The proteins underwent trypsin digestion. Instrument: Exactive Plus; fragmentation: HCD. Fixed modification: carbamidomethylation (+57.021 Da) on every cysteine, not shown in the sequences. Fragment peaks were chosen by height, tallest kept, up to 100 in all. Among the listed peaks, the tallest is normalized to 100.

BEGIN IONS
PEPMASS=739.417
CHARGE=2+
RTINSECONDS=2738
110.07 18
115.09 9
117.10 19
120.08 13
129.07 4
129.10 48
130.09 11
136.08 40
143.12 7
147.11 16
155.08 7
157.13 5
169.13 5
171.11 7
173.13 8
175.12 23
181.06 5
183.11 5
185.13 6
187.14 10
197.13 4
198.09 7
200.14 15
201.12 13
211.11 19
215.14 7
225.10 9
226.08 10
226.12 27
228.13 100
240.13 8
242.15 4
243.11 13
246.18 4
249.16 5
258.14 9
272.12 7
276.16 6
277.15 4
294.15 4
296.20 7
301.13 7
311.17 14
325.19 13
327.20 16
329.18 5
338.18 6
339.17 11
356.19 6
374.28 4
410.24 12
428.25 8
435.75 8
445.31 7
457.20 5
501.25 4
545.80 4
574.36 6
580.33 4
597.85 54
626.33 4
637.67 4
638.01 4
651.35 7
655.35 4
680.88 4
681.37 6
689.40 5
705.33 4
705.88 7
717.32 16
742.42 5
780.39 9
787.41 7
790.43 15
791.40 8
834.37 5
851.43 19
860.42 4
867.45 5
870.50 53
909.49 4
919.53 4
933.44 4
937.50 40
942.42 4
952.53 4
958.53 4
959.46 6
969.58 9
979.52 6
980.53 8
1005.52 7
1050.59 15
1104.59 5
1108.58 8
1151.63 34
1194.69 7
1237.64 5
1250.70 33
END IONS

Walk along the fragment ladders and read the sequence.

Precursor neutral mass is 1476.819 Da (m/z 739.417, charge state 2+).

y ladder (C-terminus first), start = water + proton (19.018):
y1 147.11: +128.09 = K
y2 246.18: +99.07 = V
y3 374.28: +128.10 = K
y4 445.31: +71.03 = A
y5 574.36: +129.05 = E
y7 790.43: +216.07 = perhaps D + T, or E + S (order unknown)
y8 937.50: +147.07 = F
y9 1050.59: +113.09 = L/I
y10 1151.63: +101.04 = T
y11 1250.70: +99.07 = V
Between the last y ion and the whole peptide (MH+): 227.13 = perhaps A + R, or L/I + N, or Q + V (order unknown)

b ladder (N-terminus first), start = proton (1.007):
b2 228.13: +227.12 = perhaps A + R, or L/I + N, or Q + V (order unknown)
b3 327.20: +99.07 = V
b4 428.25: +101.05 = T

The steps fix {227.12}VTLF{216.07}EAKVK, where a mass stands for residues that they leave open. Any L could be I.

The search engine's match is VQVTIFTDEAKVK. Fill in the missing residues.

The gap of 227.12 is VQ, calculated 227.127.
The gap of 216.07 is TD, calculated 216.075.
Peptide mass: 1476.819 Da (calculated).

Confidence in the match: confident
Peak labels:
120.08	Imm-F
129.10	y1-H2O
130.09	y1-NH3
147.11	y1
200.14	a2
211.11	b2-NH3
228.13	b2
246.18	y2
311.17	internal QVT-H2O
327.20	b3
329.18	internal QVT
374.28	y3
410.24	b4-H2O
428.25	b4
445.31	y4
574.36	y5
680.88	y12-H2O++
681.37	y12-NH3++
790.43	y7
937.50	y8
1050.59	y9
1151.63	y10
1250.70	y11